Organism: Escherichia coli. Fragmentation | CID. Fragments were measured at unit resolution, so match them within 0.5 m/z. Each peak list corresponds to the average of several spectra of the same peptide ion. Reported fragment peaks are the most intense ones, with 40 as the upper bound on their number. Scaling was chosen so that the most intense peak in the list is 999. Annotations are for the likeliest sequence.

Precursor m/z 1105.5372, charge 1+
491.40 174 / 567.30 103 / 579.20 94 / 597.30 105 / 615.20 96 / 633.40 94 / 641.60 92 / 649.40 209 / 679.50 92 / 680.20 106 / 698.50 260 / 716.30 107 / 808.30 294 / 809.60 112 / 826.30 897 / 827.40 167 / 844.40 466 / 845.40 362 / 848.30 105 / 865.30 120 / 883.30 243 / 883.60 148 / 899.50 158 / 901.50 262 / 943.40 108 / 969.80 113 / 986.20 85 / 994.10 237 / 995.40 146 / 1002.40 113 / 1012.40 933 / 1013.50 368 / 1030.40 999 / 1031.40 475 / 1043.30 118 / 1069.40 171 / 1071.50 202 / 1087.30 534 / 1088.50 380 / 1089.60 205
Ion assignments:
1030.40	b(10)
1012.40	b(10)-H2O
826.30	b(8)-H2O
1031.40	b(10) M+1
844.40	b(8)
1013.50	b(10)-H2O M+1
901.50	b(9)
698.50	b(7)-H2O
649.40	y(7)
827.40	b(8)-H2O M+1
883.60	b(9)-H2O
716.30	b(7)
597.30	b(6)-H2O
615.20	b(6)
Interpretation: LTIESATQGEG
Confidence: 99%
Formula: C45H76N12O20
Theoretical neutral mass: 1104.5299 Da
Bond coverage: 6 of 10